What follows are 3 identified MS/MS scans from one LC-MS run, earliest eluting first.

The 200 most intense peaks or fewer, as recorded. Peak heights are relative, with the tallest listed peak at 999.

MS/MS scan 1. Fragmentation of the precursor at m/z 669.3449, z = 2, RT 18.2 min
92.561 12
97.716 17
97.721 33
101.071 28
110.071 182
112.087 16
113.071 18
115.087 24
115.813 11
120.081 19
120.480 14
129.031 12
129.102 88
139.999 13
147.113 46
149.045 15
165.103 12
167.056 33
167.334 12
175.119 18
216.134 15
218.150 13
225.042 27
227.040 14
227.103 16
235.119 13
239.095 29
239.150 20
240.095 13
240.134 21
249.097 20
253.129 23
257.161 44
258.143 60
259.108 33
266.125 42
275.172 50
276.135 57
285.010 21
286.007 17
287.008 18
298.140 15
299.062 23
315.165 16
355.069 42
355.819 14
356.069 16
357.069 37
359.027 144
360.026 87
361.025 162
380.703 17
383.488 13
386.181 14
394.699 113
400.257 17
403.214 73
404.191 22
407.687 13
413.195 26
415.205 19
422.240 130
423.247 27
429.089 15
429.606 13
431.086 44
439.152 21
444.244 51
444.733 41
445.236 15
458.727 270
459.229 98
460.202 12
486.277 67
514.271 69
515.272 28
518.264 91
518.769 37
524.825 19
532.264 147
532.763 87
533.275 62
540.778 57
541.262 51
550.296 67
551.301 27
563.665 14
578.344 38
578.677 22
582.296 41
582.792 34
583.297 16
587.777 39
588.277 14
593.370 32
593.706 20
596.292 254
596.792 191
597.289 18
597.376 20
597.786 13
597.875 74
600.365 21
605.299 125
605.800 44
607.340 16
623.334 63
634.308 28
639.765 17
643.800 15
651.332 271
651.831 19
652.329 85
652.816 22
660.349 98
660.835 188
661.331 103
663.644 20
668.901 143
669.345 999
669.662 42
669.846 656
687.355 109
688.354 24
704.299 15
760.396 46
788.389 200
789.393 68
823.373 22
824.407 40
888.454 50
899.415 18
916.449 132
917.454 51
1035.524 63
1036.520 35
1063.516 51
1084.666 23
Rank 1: RSGNVHHQFQK
Conf.: firm, 99%
Modified residues: none
Ion assignments: imm. Q 101.07 | imm. H 110.07 | imm. R-17 112.09 | imm. F 120.08 | y1-18 129.10 | y1 147.11 | y2-18 257.16 | y2-17 258.14 | int HQ 266.13 | y2 275.17 | int QF 276.14 | b7-17(2+) 386.18 | b7(2+) 394.70 | int QFQ 404.19 | int HQF 413.20 | b4 415.21 | y3 422.24 | y3+i 423.25 | b8(2+) 458.73 | b8(2+)+i 459.23 | a5 486.28 | b5 514.27 | b5+i 515.27 | b9(2+) 532.26 | b9(2+)+i 532.76 | y4-17 533.28 | y4 550.30 | y4+i 551.30 | y10-18(2+) 582.30 | y10-18(2+)+i 582.79 | y10-18(2+)+2i 583.30 | b10-17(2+) 587.78 | b10-17(2+)+i 588.28 | b10(2+) 596.29 | b10(2+)+i 596.79 | b10(2+)+2i 597.29 | b10(2+)+3i 597.79 | a6 623.33 | b6-17 634.31 | b6 651.33 | precursor-17(2+) 660.84 | precursor-17(2+)+i 661.33 | precursor(2+) 669.35 | precursor(2+)+i 669.85 | y5 687.36 | y5+i 688.35 | a7 760.40 | b7 788.39 | b7+i 789.39 | y6 824.41 | a8 888.45 | b8-17 899.42 | b8 916.45 | b8+i 917.45 | a9 1035.52 | a9+i 1036.52 | b9 1063.52

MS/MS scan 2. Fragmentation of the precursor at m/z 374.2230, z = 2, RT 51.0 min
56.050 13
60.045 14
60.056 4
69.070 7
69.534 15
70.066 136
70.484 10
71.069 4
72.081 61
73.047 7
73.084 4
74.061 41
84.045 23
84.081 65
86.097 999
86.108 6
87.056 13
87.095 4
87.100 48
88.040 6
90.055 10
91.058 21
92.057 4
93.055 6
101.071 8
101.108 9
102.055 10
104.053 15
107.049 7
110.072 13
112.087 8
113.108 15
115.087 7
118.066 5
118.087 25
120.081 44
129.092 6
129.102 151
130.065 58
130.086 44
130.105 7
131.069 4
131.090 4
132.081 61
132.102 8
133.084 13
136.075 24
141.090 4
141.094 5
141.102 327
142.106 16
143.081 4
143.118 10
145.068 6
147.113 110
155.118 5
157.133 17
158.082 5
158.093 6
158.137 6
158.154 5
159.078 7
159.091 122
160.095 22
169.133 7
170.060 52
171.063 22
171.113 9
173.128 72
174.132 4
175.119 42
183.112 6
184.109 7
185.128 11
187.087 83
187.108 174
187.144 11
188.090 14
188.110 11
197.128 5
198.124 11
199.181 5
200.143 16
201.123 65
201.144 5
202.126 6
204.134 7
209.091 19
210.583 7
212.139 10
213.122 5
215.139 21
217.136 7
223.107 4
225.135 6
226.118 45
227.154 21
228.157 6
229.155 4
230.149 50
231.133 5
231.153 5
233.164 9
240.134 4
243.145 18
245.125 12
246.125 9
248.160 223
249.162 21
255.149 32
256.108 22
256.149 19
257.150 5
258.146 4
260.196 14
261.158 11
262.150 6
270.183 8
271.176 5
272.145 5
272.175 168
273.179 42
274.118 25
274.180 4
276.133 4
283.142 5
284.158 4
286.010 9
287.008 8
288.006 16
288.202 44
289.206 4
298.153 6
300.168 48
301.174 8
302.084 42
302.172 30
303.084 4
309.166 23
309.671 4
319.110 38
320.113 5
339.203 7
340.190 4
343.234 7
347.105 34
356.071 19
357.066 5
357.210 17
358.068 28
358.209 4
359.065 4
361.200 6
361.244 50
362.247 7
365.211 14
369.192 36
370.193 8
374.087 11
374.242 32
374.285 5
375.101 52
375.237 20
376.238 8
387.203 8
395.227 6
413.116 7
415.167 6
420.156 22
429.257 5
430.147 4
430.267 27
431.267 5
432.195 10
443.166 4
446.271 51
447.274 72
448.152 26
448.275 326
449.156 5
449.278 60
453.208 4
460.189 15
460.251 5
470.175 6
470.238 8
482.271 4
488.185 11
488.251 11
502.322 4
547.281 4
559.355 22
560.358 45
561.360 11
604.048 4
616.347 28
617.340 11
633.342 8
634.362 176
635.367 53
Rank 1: KNGSTLK
Conf.: good, 95%
Modified residues: none
Ion assignments: imm. S 60.05 | imm. T 74.06 | imm. K-17 84.08 | imm. L/I 86.10 | imm. N 87.06 | a1 101.11 | y1-18 129.10 | y1-17 130.09 | y1-18+i 130.11 | y1-17+i 131.09 | y1 147.11 | b2-18 225.14 | b2-17 226.12 | b2 243.15 | y2 260.20 | b3-17 283.14 | int STL-18 284.16 | b3 300.17 | b3+i 301.17 | int STL 302.17 | y3-18 343.23 | y3 361.24 | y3+i 362.25 | y4-18 430.27 | y4-18+i 431.27 | y4 448.28 | y4+i 449.28 | a5 460.25 | b5-18 470.24 | b5 488.25

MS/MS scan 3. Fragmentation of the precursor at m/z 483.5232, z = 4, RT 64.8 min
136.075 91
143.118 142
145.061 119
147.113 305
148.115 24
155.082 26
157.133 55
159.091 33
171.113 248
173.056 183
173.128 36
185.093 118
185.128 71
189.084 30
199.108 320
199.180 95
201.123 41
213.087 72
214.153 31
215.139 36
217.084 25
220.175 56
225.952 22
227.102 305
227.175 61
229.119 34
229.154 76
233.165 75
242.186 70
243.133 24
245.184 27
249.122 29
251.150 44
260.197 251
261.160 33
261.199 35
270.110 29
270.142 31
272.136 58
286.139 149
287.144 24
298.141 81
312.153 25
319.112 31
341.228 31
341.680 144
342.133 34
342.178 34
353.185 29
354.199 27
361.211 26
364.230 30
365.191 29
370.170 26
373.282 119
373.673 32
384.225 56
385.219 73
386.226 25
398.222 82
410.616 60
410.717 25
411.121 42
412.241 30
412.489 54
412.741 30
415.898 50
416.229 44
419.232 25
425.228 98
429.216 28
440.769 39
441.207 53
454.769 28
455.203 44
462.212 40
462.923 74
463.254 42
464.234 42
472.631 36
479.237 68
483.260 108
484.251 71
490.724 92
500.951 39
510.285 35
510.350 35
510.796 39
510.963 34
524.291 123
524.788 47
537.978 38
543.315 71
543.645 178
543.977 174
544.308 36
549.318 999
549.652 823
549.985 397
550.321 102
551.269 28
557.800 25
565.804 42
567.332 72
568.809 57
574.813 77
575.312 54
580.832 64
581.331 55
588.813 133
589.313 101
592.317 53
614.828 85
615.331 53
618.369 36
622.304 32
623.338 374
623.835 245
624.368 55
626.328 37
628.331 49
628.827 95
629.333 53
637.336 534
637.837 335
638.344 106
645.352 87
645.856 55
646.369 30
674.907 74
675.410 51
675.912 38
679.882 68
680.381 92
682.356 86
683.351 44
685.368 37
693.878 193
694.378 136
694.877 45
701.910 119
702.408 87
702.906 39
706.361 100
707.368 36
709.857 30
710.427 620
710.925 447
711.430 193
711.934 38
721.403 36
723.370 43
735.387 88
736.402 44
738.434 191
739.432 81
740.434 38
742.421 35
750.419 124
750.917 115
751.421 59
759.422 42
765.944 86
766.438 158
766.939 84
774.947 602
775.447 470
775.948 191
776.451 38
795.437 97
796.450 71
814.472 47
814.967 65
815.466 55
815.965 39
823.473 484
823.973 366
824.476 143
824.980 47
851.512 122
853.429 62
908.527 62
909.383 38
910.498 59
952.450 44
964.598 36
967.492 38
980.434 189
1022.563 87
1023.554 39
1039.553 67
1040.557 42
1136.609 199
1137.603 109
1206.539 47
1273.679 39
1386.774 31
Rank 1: LGDPEALRDLLNNHILK
Conf.: firm, 99%
Modified residues: none
Ion assignments: a2 143.12 | int GD-28 145.06 | y1 147.11 | y1+i 148.12 | int AL-28 157.13 | b2 171.11 | int GD 173.06 | int DP-28 185.09 | int AL 185.13 | int PE-28 199.11 | int LL-28 199.18 | int DL-28 201.12 | int DP 213.09 | int PE 227.10 | int LL 227.18 | int DL 229.12 | y2-18 242.19 | int HI 251.15 | y2 260.20 | y2+i 261.20 | int GDP 270.11 | int RD 272.14 | b3 286.14 | b3+i 287.14 | int PEA 298.14 | int ALR 341.23 | int LNN 342.18 | int NHI 365.19 | y3 373.28 | int LRD 385.22 | y14(4+) 412.24 | y14(4+)+i 412.49 | y14(4+)+2i 412.74 | int LNNH 479.24 | y14(3+) 549.32 | y14(3+)+i 549.65 | y14(3+)+2i 549.99 | y14(3+)+3i 550.32 | b11-17(2+) 588.81 | b11-17(2+)+i 589.31 | y10(2+) 618.37 | b12-18(2+) 645.35 | b12-18(2+)+i 645.86 | y11(2+) 674.91 | y11(2+)+i 675.41 | y11(2+)+2i 675.91 | int PEALRD 682.36 | y12-17(2+) 701.91 | y12-17(2+)+i 702.41 | y12-17(2+)+2i 702.91 | y12(2+) 710.43 | y12(2+)+i 710.93 | y12(2+)+2i 711.43 | y12(2+)+3i 711.93 | y6-17 721.40 | y13-18(2+) 765.94 | y13-17(2+) 766.44 | y13-17(2+)+i 766.94 | y13(2+) 774.95 | y13(2+)+i 775.45 | y13(2+)+2i 775.95 | y13(2+)+3i 776.45 | y14-18(2+) 814.47 | y14-17(2+) 814.97 | y14-17(2+)+i 815.47 | y14-17(2+)+2i 815.97 | y14(2+) 823.47 | y14(2+)+i 823.97 | y14(2+)+2i 824.48 | y14(2+)+3i 824.98 | y7 851.51 | y8 964.60 | b9 967.49

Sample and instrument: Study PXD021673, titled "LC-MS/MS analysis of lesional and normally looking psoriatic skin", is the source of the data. This one is from Homo sapiens. Label-free proteomics of skin biopsies comparing lesional and normally looking (uninvolved) skin of plaque psoriasis patients with skin of healthy volunteers. Each patient gave a paired lesional and uninvolved biopsy; volunteers gave one biopsy each (5 per group). Differentially expressed proteins were examined for metabolic changes and estrogen-responsive proteins. Conditions of this sample: material: healthy skin; clinical group: healthy volunteer. Digested with trypsin. Spectra were acquired by HCD fragmentation; the instrument was Q Exactive.